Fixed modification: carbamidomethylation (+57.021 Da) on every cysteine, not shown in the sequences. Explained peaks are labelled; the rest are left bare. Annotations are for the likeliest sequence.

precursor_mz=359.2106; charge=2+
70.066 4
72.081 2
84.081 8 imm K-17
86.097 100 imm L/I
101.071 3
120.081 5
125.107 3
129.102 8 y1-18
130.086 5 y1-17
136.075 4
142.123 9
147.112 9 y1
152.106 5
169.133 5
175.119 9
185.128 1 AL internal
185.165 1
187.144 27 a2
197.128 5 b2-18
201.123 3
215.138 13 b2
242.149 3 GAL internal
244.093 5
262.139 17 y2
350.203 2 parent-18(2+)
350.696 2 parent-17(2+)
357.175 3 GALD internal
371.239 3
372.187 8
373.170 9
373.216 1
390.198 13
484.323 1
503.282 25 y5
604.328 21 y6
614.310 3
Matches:
- LTGALDK (good)
PTMs: none | Elemental formula: C31H56N8O11 | Precursor error: -0.3 ppm | Cleavages seen: 4 of 6 | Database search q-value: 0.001 | Order not fixed by the main ion series: G3-L5

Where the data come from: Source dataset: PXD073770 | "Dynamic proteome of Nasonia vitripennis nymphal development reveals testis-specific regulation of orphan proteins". Source organism: Nasonia vitripennis. The proteins underwent trypsin digestion. Data were collected on Q Exactive HF.